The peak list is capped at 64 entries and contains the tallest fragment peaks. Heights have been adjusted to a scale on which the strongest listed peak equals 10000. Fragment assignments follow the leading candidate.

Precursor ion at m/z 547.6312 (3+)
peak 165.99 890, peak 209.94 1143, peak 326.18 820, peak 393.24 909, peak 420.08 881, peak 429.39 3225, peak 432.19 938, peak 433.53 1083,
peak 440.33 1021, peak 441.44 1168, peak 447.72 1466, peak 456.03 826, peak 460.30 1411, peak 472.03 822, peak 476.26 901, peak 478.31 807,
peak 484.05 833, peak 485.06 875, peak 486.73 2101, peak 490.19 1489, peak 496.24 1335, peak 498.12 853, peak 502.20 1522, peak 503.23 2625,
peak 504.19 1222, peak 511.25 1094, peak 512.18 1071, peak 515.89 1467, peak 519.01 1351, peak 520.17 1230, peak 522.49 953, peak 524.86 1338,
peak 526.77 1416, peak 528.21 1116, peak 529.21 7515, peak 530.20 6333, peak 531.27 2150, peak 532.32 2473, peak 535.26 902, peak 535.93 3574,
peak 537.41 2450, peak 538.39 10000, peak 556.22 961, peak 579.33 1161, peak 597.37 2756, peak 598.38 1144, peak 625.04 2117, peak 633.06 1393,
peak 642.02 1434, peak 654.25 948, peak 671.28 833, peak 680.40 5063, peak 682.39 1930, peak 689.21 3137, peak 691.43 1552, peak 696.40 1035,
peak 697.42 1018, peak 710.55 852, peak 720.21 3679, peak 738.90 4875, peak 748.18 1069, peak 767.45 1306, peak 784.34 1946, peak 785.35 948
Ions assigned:
165.99,b1
393.24,b3
429.39,y7^2
460.30,y4
556.22,b4
597.37,y5
598.38,y5 isotope
625.04,y10^2
642.02,b10^2
689.21,y11^2
691.43,b11^2
710.55,y6
738.90,y12^2 or b12-H2O^2
748.18,b12^2
784.34,b6
785.35,b6 isotope
Call: [Formyl]-HVQYLDFLHTVIK, probability 0.90
Modified residues: formylation on the N-terminus
Formula: C78H117N19O20
Bonds covered: 11 of 12
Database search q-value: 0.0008
Protein match: Inositol 1,4,5-trisphosphate-gated calcium channel ITPR3 (ITPR3, Q14573)
Position in protein: 1296-1308
Protein's organism: Homo sapiens
Precursor neutral mass: 1639.872 Da

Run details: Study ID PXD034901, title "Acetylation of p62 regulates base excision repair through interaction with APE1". The specimen is from Homo sapiens. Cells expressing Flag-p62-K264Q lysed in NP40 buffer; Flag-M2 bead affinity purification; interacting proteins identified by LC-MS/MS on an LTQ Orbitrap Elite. Experimental condition: material: cells; genotype: Flag-p62 K264Q (acetylation-mimic) expression; treatment: pull-down bait Flag-p62-K264Q; extract: Flag-M2 affinity purification. Peptides were generated by digestion with trypsin. Peptides were fragmented with CID and the spectra were recorded on LTQ Orbitrap Elite. Fragments were measured at unit resolution, so match them within 0.5 m/z.